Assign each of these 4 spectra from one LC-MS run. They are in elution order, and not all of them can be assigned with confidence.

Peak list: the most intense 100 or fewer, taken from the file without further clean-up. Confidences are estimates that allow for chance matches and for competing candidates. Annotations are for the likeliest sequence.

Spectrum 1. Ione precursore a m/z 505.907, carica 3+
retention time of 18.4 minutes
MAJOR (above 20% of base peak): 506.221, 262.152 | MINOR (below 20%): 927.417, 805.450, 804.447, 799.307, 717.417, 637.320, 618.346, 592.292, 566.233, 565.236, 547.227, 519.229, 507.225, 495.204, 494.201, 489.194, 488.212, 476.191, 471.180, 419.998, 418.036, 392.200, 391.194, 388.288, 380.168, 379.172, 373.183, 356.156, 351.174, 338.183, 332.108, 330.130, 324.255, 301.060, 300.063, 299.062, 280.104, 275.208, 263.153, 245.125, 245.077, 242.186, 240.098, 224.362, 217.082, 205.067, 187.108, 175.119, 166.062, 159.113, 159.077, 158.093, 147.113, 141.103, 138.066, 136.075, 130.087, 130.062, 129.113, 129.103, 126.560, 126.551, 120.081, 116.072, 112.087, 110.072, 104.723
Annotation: 147.113 [y1 +K], 275.208 [y2 +K], 388.288 [y3 +L], 618.346 [y5 +DD], 717.417 [y6 +V], 804.447 [y7 +S], 166.062 [b1 +[Formyl]-H], 280.104 [b3 +GG], 379.172 [b4 +V], 494.201 [b5 +D], 565.236 [b6 +A], 799.307 [b8 +M[Oxidation]S], 129.103 [y1-H2O], 130.087 [y1-NH3], 476.191 [b5-H2O], 547.227 [b6-H2O], 138.066 [a1], 330.130 [VDD internal], 110.072 [imm. H], 495.204 [b5 iso1], 805.450 [y7 iso1]
Match: [Formyl]-HGGVDAM[Oxidation]SVDDLKK
Reliability: 90%
Next best: none close
Backbone bonds with an ion: 11 of 13
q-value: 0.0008
Measured neutral mass: 1514.699 Da
Order not shown by the fragments: none

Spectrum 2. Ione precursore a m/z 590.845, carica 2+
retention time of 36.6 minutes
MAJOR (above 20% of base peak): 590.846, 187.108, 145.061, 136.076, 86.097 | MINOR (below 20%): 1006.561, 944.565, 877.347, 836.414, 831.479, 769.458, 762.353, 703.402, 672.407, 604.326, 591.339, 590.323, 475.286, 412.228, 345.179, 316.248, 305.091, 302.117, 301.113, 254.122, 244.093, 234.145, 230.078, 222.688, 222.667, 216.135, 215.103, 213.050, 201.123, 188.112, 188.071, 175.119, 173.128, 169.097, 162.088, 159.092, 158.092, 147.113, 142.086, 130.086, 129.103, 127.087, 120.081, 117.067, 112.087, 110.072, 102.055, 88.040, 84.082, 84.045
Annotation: 175.119 [y1 +R], 672.407 [y6], 769.458 [y7 +P], 142.086 [b1 +[Formyl]-I], 412.228 [b3 +NR], 1006.561 [b9], 158.092 [y1-NH3], 590.846 [precursor²⁺], 86.097 [imm. L/I], 112.087 [imm. R-NH3]
Match: [Formyl]-INRPPISLSR
Reliability: 35%
Next best: none close
Measured neutral mass: 1179.675 Da

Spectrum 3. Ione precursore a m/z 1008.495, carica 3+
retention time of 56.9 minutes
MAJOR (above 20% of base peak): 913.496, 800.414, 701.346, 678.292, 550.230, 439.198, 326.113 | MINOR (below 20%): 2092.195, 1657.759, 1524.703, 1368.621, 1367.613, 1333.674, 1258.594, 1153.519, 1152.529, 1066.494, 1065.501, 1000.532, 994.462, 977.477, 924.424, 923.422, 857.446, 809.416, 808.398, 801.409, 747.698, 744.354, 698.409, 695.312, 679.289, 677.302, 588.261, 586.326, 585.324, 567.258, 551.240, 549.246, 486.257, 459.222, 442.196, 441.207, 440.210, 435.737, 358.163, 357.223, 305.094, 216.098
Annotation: 326.113 [y2 +C[Trioxidation]R], 439.198 [y3 +I], 567.258 [y4 +Q], 695.312 [y5 +Q], 808.398 [y6 +I], 923.422 [y7 +D], 994.462 [y8 +A], 1065.501 [y9 +A], 1152.529 [y10 +S], 1367.613 [y12 +SQ], 216.098 [b2 +SQ], 459.222 [b4 +KD], 588.261 [b5 +E], 701.346 [b6 +L], 800.414 [b7 +V], 913.496 [b8 +L], 1000.532 [b9 +S], 549.246 [y4-H2O], 550.230 [y4-NH3], 678.292 [y5-NH3], 441.207 [b4-H2O], 442.196 [b4-NH3], 358.163 [DEL internal], 486.257 [KDEL internal], 924.424 [y7 iso1], 1368.621 [y12 iso1]
Match: SQKDELVLSGNSLEGVSQSAADIQQIC[Trioxidation]R
Reliability: 85%
Next best: none close
Backbone bonds with an ion: 17 of 27
Measured neutral mass: 3022.463 Da
Order not shown by the fragments: S1-Q2, K3-D4, G10-V16, S17-Q18, C27-R28

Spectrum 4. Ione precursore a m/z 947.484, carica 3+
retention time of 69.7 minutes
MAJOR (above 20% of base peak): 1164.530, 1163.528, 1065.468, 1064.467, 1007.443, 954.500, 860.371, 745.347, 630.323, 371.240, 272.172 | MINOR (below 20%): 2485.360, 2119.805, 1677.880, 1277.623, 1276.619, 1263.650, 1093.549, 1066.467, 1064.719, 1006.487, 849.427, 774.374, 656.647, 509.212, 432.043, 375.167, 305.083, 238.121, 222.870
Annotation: 272.172 [y2 +PR], 371.240 [y3 +V], 630.323 [y6 +GSD], 745.347 [y7 +N[Deamidated]], 860.371 [y8 +D], 1007.443 [y9 +F], 1064.467 [y10 +G], 1163.528 [y11 +V], 1276.619 [y12 +I], 849.427 [b8], 1093.549 [b10 +PF], 1263.650 [b12 +GI], 1677.880 [b16], 375.167 [b3-H2O], 1065.468 [y10 iso1], 1066.467 [y10 iso2], 1164.530 [y11 iso1], 1277.623 [y12 iso1]
Match: YTQSGGVRPFGISTLIVGFDN[Deamidated]GSDVPR
Reliability: 90%
Next best: none close
Backbone bonds with an ion: 12 of 26
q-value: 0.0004
Measured neutral mass: 2839.430 Da
Order not shown by the fragments: Y1-R8, P9-F10, G11-I12, S13-L15, G22-D24, P26-R27

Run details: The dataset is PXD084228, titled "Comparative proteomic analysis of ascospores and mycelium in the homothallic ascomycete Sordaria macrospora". The sample was taken from Sordaria macrospora. Sample details: genotype: wild type; medium: SWG medium. Digest: trypsin. Fragmentation: HCD; instrument: Q Exactive HF.